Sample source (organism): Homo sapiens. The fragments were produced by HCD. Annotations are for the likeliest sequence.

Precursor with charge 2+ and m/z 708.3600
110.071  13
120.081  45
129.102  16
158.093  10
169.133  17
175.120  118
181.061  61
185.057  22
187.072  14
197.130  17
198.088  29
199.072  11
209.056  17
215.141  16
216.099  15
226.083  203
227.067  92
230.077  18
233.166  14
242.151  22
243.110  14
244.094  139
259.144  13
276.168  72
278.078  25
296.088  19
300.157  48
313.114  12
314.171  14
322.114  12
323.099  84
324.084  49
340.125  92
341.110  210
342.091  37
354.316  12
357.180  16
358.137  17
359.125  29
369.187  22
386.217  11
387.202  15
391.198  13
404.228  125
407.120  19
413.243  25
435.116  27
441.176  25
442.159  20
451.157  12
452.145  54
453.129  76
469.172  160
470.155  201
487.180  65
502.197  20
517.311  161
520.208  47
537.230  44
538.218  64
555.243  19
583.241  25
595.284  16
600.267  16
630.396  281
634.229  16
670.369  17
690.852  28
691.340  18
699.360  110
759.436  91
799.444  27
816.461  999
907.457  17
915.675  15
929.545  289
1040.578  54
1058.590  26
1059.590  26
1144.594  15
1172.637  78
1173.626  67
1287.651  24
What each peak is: 175.120 y1+ +R, 276.168 y2+ +T, 404.228 y3+ +Q, 517.311 y4+ +L, 630.396 y5+ +L, 759.436 y6+ +E, 816.461 y7+ +G, 929.545 y8+ +I, 1058.590 y9+ +E, 1172.637 y10+ +N, 1287.651 y11+ +D, 244.094 b2+ +QD, 358.137 b3+ +N, 487.180 b4+ +E, 600.267 b5+ +I, 158.093 y1-NH3+, 259.144 y2-NH3+, 386.217 y3-H2O+, 387.202 y3-NH3+, 1040.578 y9-H2O+, 226.083 b2-H2O+, 227.067 b2-NH3+, 340.125 b3-H2O+, 341.110 b3-NH3+, 469.172 b4-H2O+, 470.155 b4-NH3+, 583.241 b5-NH3+, 216.099 a2+, 699.360 precursor-H2O++, 187.072 GE internal, 230.077 DN internal, 242.151 LQ internal, 300.157 EIG internal, 357.180 NEI internal, 413.243 IGEL internal, 1059.590 y9+ 13C
Likeliest peptide: QDNEIGELLQTR, probability 99%
Molecular formula: C58H98N18O23; Theoretical neutral mass: 1414.7052 Da; Intensity explained: 75%; Bond coverage: 11 of 11; Protein match: Adenylosuccinate synthetase isozyme 2 (ADSS2, P30520); Residues: 313-324; Residues whose order the peaks leave open: none